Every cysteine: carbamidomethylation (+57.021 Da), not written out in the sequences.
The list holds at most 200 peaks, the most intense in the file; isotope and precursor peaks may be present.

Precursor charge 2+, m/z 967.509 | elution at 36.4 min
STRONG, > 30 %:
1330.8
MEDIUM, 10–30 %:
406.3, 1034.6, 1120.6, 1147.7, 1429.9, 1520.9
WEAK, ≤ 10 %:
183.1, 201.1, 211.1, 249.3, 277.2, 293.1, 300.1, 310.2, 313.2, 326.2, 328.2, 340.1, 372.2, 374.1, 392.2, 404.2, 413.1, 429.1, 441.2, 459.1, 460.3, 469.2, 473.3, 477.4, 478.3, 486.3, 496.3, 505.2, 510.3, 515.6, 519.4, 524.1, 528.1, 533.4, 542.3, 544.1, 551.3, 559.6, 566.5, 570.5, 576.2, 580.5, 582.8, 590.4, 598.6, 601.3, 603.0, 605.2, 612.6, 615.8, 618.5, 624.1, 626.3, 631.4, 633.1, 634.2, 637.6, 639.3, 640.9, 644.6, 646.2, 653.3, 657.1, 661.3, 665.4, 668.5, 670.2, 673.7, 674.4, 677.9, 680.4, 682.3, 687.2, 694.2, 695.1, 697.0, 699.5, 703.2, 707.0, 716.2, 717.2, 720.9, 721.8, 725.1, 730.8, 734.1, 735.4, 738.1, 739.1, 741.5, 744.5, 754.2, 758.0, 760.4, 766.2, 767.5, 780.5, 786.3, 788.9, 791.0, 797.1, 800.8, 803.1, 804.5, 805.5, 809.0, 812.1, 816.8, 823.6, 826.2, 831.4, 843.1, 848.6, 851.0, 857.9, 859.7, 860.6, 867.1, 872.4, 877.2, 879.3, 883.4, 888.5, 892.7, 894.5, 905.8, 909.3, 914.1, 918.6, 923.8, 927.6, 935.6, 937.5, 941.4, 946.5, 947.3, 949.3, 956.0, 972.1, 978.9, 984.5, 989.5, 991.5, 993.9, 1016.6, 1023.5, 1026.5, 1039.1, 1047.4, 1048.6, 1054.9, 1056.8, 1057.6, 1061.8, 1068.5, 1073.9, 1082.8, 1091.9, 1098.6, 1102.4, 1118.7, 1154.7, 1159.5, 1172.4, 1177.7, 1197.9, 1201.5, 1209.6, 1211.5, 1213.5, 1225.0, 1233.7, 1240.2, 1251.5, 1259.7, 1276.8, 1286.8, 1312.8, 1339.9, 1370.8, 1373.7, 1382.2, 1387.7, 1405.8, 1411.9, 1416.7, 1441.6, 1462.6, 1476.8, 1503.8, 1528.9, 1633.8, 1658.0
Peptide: LYEVVPIETSSDDLVVR (confidence 99%)
Mods: none
Elemental formula: C86H140N20O30
Matched intensity: 26%
Measured neutral mass: 1933.003 Da
Residues whose order the peaks leave open: L1-Y2, T9-D12, L14-R17
Fragment assignments: b2 277.2, b3 406.3, y4 486.3, b4 505.2, y5 601.3, y8-H2O 872.4, y9 991.5, b9-H2O 1026.5, y10 1120.6, y11 1233.7, y12-H2O 1312.8, y12 1330.8, y13 1429.9, y14 1528.9

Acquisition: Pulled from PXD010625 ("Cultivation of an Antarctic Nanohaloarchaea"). Sample conditions: run type: fraction series; organism: Candidatus Nanohaloarchaeum antarcticus with Halorubrum lacusprofundi (enrichment co-culture); material: cells (whole cell protein extract); extract: SDS-PAGE gel slice, in-gel trypsin digest; fraction: gel slice 175-315 kDa. Digestion was done with trypsin. Analysis was carried out on Orbitrap Fusion Lumos. Fragment masses are of low resolution, good to about 0.5 m/z.